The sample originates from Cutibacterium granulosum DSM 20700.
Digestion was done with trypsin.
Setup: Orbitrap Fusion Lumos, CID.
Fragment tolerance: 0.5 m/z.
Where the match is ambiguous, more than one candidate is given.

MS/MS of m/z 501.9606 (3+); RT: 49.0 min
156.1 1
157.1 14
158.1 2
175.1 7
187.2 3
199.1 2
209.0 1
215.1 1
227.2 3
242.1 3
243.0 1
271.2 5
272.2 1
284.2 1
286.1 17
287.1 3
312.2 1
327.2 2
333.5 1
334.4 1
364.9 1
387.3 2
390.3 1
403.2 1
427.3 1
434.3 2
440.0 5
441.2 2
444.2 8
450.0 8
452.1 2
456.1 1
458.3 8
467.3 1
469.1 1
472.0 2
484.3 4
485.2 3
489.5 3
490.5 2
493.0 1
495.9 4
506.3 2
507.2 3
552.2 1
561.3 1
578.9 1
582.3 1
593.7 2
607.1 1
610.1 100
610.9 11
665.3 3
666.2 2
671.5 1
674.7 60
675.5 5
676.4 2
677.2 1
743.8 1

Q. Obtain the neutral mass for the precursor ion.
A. 1502.860 Da, where the mass equals 3 times (m/z − 1.00728).

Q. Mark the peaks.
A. b2 = 157.1, y1 = 175.1, b3 = 286.1, y8^2 = 440.0, y9^2 = 489.5, y12^2 = 610.1, y13^2 = 674.7

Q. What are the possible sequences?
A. GVEPGSVVLALHAVR 0.99